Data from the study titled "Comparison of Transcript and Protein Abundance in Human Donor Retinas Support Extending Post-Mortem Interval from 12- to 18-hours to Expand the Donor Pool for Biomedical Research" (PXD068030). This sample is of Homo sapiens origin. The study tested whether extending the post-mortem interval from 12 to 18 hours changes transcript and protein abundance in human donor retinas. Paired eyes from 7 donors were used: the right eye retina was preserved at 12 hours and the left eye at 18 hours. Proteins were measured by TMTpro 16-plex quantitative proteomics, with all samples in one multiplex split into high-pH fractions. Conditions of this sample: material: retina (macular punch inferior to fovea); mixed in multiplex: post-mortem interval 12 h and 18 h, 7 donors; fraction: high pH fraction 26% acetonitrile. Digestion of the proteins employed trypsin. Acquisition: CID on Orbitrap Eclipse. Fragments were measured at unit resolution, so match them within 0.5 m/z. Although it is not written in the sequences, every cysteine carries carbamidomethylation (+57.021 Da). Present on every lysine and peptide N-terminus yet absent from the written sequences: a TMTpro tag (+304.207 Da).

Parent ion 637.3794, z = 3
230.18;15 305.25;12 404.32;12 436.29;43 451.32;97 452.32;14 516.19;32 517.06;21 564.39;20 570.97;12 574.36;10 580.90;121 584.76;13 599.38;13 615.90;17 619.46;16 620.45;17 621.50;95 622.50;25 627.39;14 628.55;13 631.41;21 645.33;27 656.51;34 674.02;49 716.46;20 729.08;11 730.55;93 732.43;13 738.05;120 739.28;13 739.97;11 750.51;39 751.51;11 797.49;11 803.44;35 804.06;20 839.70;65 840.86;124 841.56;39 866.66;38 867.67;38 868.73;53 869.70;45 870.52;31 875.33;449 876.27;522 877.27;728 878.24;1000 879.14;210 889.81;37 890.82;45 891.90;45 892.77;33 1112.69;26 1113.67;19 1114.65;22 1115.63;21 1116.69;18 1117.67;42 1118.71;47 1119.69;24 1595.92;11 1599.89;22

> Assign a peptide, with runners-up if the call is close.
MYKEEGLK
Conf.: 0.99
Lower-ranked matches: none

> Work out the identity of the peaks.
b1 436.29, y1 451.32, y1 isotope 452.32, y2 564.39, b4²⁺ 580.90, b2 599.38, y3 621.50, y3 isotope 622.50, p-H2O³⁺ 631.41, b5²⁺ 645.33, y6²⁺ 656.51, b6²⁺ 674.02, b7²⁺ 730.55, y7²⁺ 738.05, y4 750.51, y4 isotope 751.51